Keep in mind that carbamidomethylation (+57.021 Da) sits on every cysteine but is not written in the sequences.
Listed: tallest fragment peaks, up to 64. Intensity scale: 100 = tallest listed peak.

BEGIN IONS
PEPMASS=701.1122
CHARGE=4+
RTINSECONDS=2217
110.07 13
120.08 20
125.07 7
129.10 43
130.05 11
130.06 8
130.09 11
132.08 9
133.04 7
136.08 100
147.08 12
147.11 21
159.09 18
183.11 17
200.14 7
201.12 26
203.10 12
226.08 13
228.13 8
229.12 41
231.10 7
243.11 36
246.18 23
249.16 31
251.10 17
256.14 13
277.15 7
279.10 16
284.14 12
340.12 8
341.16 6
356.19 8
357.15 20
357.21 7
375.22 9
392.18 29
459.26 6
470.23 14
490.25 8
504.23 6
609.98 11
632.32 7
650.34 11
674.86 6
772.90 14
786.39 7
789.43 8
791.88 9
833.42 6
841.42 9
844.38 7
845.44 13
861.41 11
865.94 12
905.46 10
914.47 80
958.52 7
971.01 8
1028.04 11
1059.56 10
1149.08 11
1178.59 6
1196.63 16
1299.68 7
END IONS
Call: IDYINQNLPWGYKHTLNQIDEVK
Assignment confidence: 99%
Modified residues: none
Precursor error: +0.5 ppm
Intensity explained: 79%
Bond coverage: 16 of 22
Taxon: Homo sapiens
Peak identities:
- 110.07: H immonium
- 129.10: y1-H2O
- 130.09: y1-NH3
- 136.08: Y immonium
- 147.11: y1
- 159.09: W immonium
- 200.14: internal IN-CO
- 201.12: a2
- 228.13: internal IN
- 229.12: b2
- 243.11: internal NQ
- 246.18: y2
- 249.16: internal YI-CO
- 251.10: internal DY-CO
- 256.14: internal PW-CO
- 277.15: internal YI
- 279.10: internal DY
- 284.14: internal PW
- 341.16: internal PWG
- 356.19: internal INQ
- 357.15: internal NQN
- 357.21: y3-H2O
- 375.22: y3
- 392.18: b3
- 470.23: internal INQN
- 490.25: y4
- 504.23: internal PWGY
- 609.98: y15³⁺
- 632.32: internal PWGYK
- 772.90: y13²⁺
- 833.42: a7
- 844.38: b7-NH3
- 845.44: y7
- 861.41: b7
- 865.94: y14²⁺
- 905.46: y15-H2O²⁺
- 914.47: y15²⁺
- 958.52: y8
- 971.01: y16²⁺
- 1028.04: y17²⁺
- 1059.56: y9
- 1149.08: y19²⁺
- 1196.63: y10

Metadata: Source species: Homo sapiens. Conditions of this sample: material: urine; clinical group: healthy; extract: protein fraction (ultrafiltration retentate, digested); fraction: fraction 7-9; method: LC-MS/MS, Q Exactive. Method used for fragmentation: HCD.